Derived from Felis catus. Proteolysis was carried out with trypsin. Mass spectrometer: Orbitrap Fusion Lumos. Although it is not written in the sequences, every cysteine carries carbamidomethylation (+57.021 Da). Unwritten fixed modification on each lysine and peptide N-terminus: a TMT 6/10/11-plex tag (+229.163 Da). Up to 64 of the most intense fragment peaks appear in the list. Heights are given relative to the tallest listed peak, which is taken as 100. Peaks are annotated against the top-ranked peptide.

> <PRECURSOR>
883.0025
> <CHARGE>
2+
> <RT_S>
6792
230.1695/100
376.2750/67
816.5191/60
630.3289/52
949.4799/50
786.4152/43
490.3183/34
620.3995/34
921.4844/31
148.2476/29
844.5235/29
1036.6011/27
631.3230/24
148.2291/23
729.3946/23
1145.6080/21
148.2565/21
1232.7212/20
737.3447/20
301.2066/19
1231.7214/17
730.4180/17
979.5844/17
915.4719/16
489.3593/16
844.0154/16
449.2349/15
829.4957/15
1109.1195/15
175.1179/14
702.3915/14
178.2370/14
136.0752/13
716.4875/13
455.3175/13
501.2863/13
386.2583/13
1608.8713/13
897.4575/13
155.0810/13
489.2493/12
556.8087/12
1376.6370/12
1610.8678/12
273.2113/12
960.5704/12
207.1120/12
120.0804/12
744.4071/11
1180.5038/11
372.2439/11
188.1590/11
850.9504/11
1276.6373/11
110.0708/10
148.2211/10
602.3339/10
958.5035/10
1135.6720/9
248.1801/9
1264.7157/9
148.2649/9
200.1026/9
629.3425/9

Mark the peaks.
cleaved tag 230.1695
y1+ 376.2750
y5+ 816.5191
b4+ 630.3289
b7+ 949.4799
b6+ 786.4152
y3+ 620.3995
a7+ 921.4844
y7+ 1036.6011
b5+ 729.3946
b9+ 1145.6080
b1+ 301.2066
y6+ 979.5844
y2+ 489.3593
imm(Y) 136.0752
b3+ 501.2863
a1+ 273.2113
b2+ 372.2439
b10+ 1276.6373
a4+ 602.3339
y8+ 1135.6720
y9+ 1264.7157

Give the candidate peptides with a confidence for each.
AAEEVGYPVMIK (firm, 99%)

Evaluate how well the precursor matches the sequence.
theoretical_mz=883.0021; error=+0.4 ppm.

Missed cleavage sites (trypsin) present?
Zero missed sites.

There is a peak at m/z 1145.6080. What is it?
mz=1145.6080; ion=b9+; description=the first 9 residues (AAEEVGYPV), charge 1+